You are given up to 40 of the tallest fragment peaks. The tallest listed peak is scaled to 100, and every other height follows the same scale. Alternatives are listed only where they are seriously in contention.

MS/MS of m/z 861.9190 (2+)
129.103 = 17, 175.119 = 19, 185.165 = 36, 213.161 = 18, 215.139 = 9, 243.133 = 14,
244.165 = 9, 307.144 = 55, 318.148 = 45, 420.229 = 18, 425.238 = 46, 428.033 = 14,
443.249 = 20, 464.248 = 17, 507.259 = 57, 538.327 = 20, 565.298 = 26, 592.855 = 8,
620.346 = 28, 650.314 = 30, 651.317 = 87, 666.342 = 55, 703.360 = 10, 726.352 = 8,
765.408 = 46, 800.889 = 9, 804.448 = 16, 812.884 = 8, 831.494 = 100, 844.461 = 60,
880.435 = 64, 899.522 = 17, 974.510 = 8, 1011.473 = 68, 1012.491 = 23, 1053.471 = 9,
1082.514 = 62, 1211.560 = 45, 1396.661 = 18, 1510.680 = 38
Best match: VLGGGQEAMDVTTTSTR
Conf.: 99%
Mods: none | Elemental formula: C69H119N21O28S | Calculated mass: 1721.8254 Da | Intensity explained: 41% | Bond coverage: 11 of 16 | Taxon: Homo sapiens | Order not fixed by the main ion series: V1-L2, G5-Q6, T14-T16
Marked peaks:
175.119: y(1)
185.165: a(2)
213.161: b(2)
464.248: y(4)
565.298: y(5)
666.342: y(6)
765.408: y(7)
880.435: y(8)
1011.473: y(9)
1082.514: y(10)
1211.560: y(11)
1396.661: y(13)
1510.680: y(15)

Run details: Species: Homo sapiens. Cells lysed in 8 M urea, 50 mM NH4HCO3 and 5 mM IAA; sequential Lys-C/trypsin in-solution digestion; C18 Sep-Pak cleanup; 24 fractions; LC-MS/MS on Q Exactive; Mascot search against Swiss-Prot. Sample conditions: run type: fraction series; strain: Hep3B; material: cells; health: hepatocellular carcinoma; method: Q Exactive, data-dependent LC-MS/MS; fraction: fraction 2. The spectra were recorded with HCD fragmentation.